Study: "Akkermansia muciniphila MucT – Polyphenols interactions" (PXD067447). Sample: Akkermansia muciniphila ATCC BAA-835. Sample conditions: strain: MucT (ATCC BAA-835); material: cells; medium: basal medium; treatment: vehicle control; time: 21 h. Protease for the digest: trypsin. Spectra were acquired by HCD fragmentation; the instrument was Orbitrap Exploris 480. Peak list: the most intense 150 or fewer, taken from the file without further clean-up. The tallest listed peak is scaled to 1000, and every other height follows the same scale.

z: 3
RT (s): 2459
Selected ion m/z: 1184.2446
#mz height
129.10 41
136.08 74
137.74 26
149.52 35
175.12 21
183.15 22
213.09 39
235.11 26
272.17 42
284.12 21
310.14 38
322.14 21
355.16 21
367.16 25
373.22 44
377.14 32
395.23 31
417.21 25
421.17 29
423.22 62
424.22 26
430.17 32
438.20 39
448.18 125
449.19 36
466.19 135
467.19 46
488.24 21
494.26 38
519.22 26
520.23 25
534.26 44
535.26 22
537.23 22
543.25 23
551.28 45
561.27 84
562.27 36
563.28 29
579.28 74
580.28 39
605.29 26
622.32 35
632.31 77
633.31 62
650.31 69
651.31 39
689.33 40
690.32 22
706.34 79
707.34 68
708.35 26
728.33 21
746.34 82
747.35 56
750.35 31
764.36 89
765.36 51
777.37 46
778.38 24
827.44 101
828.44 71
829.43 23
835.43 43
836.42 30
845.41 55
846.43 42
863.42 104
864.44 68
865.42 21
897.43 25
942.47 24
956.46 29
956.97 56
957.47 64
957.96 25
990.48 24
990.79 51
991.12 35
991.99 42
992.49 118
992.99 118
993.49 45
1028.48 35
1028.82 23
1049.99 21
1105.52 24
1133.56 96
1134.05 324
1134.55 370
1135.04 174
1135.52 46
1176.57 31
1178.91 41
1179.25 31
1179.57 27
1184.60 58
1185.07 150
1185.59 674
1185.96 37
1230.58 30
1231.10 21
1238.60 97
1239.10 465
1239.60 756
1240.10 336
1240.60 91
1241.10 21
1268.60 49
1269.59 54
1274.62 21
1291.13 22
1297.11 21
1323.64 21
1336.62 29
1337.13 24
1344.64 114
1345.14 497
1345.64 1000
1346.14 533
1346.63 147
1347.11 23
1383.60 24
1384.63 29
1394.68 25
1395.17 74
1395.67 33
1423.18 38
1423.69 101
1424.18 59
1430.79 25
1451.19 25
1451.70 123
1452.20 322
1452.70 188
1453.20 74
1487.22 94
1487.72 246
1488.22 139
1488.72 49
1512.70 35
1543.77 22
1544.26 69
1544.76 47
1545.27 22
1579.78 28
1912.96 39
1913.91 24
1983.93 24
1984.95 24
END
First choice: SGSYALAGGVPDPLPADAPGFVKDYYDYYKTPR
Estimated confidence: confident
Formula: C165H236N38O50
Calculated monoisotopic mass: 3549.7093 Da
Intensity explained: 22%
Bond coverage: 17 of 32
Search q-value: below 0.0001
Source protein: Peptidase S15 (Amuc_1801, B2UN08)
Location: 229-261
Taxon: Akkermansia muciniphila
Precursor neutral mass: 3549.712 Da
Residues the ladder does not order: S1-A5, P11-D12, P13-L14, P15-D17, P19-K23, Y28-K30
Fragment assignments: 136.08 -> imm Y | 175.12 -> y1 | 272.17 -> y2 | 284.12 -> int PAD | 310.14 -> int PDP | 322.14 -> int SYA | 355.16 -> int PADA | 373.22 -> y3 | 377.14 -> b4-H2O | 423.22 -> int PDPL | 424.22 -> int PDPL iso1 | 438.20 -> a5 | 448.18 -> b5-H2O | 449.19 -> b5-H2O iso1 | 466.19 -> b5 | 467.19 -> b5 iso1 | 494.26 -> int PLPAD | 551.28 -> a6 | 561.27 -> b6-H2O | 562.27 -> b6-H2O iso1 | 579.28 -> b6 | 580.28 -> b6 iso1 | 622.32 -> a7 | 632.31 -> b7-H2O | 633.31 -> b7-H2O iso1 | 650.31 -> b7 | 689.33 -> b8-H2O | 746.34 -> b9-H2O | 747.35 -> b9-H2O iso1 | 764.36 -> b9 | 765.36 -> b9 iso1 | 827.44 -> y6 | 828.44 -> y6 iso1 | 835.43 -> a10 | 845.41 -> b10-H2O | 863.42 -> b10 | 864.44 -> b10 iso1 | 942.47 -> y7 | 956.46 -> y15²⁺ | 991.99 -> y16²⁺ | 1105.52 -> y8 | 1133.56 -> y19²⁺ | 1238.60 -> y21²⁺ | 1268.60 -> y9 | 1269.59 -> y9 iso1 | 1344.64 -> y23²⁺ | 1383.60 -> y10 | 1451.19 -> y26²⁺